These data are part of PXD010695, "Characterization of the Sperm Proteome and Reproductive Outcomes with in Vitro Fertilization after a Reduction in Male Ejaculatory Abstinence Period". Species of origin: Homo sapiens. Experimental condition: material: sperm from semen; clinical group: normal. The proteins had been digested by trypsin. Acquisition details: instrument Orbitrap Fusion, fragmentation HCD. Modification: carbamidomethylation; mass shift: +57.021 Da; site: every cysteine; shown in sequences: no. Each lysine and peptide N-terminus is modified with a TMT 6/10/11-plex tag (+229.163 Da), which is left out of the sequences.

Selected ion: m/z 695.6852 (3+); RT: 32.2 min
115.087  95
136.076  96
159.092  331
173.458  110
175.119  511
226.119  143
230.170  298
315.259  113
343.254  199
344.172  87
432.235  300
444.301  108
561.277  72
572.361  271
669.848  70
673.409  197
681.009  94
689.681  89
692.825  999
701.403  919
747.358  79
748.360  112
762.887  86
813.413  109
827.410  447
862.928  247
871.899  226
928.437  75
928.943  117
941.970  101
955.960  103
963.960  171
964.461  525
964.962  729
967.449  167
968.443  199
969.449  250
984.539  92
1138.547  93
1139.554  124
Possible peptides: no confident match